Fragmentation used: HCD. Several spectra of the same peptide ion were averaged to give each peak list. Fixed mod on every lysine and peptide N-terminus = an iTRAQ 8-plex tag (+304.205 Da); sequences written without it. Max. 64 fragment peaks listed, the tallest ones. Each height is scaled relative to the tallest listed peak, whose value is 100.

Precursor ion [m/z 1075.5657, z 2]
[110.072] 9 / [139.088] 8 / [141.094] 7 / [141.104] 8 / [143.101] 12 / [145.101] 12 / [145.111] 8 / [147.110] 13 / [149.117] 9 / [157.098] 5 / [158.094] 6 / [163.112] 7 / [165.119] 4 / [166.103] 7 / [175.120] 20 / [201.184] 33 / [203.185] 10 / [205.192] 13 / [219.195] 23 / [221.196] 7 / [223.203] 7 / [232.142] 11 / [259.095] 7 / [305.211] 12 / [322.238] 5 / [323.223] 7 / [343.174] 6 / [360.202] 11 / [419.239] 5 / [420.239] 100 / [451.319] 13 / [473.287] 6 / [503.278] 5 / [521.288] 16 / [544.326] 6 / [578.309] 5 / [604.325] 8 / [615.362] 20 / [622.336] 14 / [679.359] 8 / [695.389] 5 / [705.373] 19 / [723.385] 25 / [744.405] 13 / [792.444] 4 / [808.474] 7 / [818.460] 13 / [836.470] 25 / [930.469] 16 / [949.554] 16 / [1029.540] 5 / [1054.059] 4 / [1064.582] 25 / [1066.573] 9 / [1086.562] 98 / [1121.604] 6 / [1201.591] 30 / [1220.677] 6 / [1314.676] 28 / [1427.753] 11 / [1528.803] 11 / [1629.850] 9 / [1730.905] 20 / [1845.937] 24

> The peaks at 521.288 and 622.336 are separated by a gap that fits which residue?
Observed difference: 101.048. Matching residue: threonine (T). Residue mass: 101.048.

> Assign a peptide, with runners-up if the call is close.
DTTTIIDGVGEEAAIQGR
Estimated confidence: high, 99%

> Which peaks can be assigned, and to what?
157.10	int GV
158.09	y1-NH3
175.12	y1
232.14	y2
259.10	int EE
305.21	intact tag
343.17	y3-NH3
360.20	y3
420.24	b1
473.29	y4
503.28	b2-H2O
521.29	b2
544.33	y5
604.33	b3-H2O
615.36	y6
622.34	b3
695.39	a4
705.37	b4-H2O
723.39	b4
744.41	y7
808.47	a5
818.46	b5-H2O
836.47	b5
930.47	y9
949.55	b6
1029.54	y10
1064.58	b7
1066.57	prec-H2O²⁺
1086.56	y11
1121.60	b8
1201.59	y12
1220.68	b9
1314.68	y13
1427.75	y14
1528.80	y15
1629.85	y16
1730.91	y17